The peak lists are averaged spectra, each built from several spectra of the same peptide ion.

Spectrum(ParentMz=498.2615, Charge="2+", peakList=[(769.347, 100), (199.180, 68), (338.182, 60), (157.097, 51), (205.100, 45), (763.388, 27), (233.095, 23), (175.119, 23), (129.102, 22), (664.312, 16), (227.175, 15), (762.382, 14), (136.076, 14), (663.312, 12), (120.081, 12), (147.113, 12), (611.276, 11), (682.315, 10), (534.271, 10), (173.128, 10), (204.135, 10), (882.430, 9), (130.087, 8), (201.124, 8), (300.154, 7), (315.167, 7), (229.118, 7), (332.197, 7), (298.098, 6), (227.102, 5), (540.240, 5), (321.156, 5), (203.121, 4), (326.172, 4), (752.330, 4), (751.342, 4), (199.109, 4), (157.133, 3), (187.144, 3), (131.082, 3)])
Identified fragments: 136.08 -> imm(Y); 173.13 -> int. IS-CO; 175.12 -> y1; 199.18 -> a2; 201.12 -> int. IS; 227.18 -> b2; 321.16 -> y2-NH3; 338.18 -> y2; 540.24 -> y4; 611.28 -> y5; 682.32 -> y6; 751.34 -> y7-H2O; 769.35 -> y7; 882.43 -> y8
Peptide matches:
- IISAASDYR 0.99
Mods: none
Chemical formula: C43H70N12O15
Monoisotopic mass: 994.5084 Da
Matched intensity: 51%
Cleavages seen: 7 of 8

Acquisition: Species: Escherichia coli. For these spectra the fragmentation method was HCD.